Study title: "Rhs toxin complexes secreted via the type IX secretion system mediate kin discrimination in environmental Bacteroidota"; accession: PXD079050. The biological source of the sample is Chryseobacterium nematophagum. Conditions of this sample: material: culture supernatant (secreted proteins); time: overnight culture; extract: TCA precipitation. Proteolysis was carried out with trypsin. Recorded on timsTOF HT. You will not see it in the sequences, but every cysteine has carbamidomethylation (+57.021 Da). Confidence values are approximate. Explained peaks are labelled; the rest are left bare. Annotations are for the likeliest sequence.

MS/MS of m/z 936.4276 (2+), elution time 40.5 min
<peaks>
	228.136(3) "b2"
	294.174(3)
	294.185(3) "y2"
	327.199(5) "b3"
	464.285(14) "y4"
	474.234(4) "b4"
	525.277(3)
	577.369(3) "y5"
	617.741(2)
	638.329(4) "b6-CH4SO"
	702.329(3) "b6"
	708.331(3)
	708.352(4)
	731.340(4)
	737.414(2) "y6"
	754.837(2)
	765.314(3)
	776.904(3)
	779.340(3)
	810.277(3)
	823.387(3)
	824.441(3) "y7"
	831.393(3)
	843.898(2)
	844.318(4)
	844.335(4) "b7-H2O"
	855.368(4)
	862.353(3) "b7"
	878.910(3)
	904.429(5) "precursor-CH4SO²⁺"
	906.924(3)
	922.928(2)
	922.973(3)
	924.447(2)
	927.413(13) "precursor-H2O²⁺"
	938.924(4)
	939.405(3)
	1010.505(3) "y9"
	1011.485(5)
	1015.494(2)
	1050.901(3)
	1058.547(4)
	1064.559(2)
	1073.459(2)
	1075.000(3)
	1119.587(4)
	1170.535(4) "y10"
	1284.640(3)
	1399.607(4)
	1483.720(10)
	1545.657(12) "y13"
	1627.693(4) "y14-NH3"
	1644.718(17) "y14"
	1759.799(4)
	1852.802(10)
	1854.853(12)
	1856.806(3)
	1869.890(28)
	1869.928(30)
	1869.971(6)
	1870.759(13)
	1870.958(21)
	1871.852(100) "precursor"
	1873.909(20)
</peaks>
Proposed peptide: NLVM[+15.9949]NNCGESCIGIFK
Certainty: 0.99
Modified residues: oxidation on M4 | Chemical formula: C77H126N22O26S3 | Error: +1.6 ppm | Backbone bonds with an ion: 10 of 15 | Precursor neutral mass: 1870.841 Da | Order not fixed by the main ion series: N1-L2, G8-E9, G13-I14, F15-K16